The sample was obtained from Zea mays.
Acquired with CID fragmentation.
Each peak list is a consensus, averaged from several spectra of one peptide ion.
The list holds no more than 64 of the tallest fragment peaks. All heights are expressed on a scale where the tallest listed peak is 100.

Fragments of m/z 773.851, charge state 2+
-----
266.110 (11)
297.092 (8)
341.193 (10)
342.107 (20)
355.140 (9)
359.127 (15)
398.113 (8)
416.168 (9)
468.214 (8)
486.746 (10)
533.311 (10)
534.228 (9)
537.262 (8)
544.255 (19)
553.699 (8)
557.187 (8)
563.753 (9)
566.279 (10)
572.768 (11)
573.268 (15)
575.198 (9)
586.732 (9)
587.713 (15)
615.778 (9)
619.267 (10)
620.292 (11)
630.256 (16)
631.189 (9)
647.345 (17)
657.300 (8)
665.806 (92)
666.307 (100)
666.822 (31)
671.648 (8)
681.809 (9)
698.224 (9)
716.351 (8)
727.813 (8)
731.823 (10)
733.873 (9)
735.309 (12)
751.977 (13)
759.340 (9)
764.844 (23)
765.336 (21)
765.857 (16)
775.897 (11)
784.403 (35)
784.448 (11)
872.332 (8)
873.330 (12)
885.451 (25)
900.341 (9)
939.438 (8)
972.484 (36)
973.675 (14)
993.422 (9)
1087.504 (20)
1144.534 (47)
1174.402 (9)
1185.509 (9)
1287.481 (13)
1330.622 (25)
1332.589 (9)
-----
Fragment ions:
533.311  y4
647.345  y5 +N
784.403  y6 +H
885.451  y7 +T
972.484  y8 +S
486.746  y8++
1087.504  y9 +D
544.255  y9++
1144.534  y10 +G
572.768  y10++
1330.622  y11 +W
665.806  y11++
575.198  b5
900.341  b8 +STH
1174.402  b10 +NC[+57.0215]
587.713  b10++
1287.481  b11 +L
563.753  y10-H2O++
657.300  y11-NH3++
557.187  b5-H2O
872.332  a8
764.844  precursor-H2O++
765.336  precursor-NH3++
359.127  int. WGD
573.268  y10++ M+1
666.307  y11++ M+1
What it could be: {"SEWGDSTHNC[+57.0215]LLK": "99%"}
Monoisotopic mass: 1545.6882 Da
Backbone bonds with an ion: 10 of 12
Order taken from the database: S1-E2, L12-K13